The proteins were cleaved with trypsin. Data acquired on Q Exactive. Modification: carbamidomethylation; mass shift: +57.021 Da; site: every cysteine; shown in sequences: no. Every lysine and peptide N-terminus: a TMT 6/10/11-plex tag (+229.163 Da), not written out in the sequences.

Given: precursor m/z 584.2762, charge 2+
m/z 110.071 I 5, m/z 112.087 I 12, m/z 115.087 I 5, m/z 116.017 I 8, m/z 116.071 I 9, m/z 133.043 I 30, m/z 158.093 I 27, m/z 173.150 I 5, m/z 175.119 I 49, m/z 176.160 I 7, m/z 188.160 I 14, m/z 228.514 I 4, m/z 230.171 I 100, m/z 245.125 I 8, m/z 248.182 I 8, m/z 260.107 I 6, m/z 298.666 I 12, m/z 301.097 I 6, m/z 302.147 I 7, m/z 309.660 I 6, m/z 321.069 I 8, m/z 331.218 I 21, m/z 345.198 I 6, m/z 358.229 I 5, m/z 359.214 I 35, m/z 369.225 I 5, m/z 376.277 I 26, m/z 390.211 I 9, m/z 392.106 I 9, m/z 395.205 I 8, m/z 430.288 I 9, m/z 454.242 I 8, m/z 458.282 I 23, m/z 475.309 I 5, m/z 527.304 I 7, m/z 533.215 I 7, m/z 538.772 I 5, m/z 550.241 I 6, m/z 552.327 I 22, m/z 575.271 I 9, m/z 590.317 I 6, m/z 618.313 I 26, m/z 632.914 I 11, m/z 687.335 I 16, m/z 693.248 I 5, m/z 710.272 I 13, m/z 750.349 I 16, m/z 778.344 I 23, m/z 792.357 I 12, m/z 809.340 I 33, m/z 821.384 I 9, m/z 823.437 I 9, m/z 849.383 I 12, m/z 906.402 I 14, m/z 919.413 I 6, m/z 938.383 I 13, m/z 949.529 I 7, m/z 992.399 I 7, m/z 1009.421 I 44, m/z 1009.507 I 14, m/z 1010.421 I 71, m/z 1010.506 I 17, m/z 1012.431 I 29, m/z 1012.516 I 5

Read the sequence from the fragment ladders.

Charge 2+ and m/z 584.2762 put the neutral mass of the precursor at 1166.538 Da.

The y ladder begins at 19.018 (water plus a proton) and is read from the C-terminus:
y1 175.119: +156.101 = R
y(n) 390.211: +215.092 = a gap consistent with N + T, or Q + S
y(n) 550.241: +160.030 = C(+57.02)
y(n) 710.272: +160.031 = C(+57.02)
y(n) 809.340: +99.068 = V
From the end of the y ladder to the whole peptide (MH+): 358.21 = E with the terminal +229.16

From the N-terminus, the b series, with one proton (1.007) as its origin:
b1 359.214: +358.207 = E with the terminal +229.16
b2 458.282: +99.068 = V
b3 618.313: +160.031 = C(+57.02)
b4 778.344: +160.031 = C(+57.02)
b5 849.383: +71.039 = A
b6 906.402: +57.019 = G
Whole peptide (MH+, less water) minus the last b ion: 243.13 = a gap consistent with R + S

b 906.402 plus y 175.119 differs from the neutral mass plus two protons by 87.03 = S

Match: EVCCAGSR, calculated mass 1166.538 Da.

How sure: near certain
Fragment ions: 175.119 -> y1; 390.211 -> y4; 550.241 -> y5; 710.272 -> y6; 809.340 -> y7; 359.214 -> b1; 458.282 -> b2; 618.313 -> b3; 778.344 -> b4; 849.383 -> b5; 906.402 -> b6; 158.093 -> y1-NH3; 245.125 -> y2-NH3; 302.147 -> y3-NH3; 533.215 -> y5-NH3; 693.248 -> y6-NH3; 331.218 -> a1; 430.288 -> a2; 590.317 -> a3; 750.349 -> a4; 821.384 -> a5; 575.271 -> parent-H2O 2+; 392.106 -> int CCA; 112.087 -> imm R-NH3; 133.043 -> imm C(cam); 230.171 -> tag ion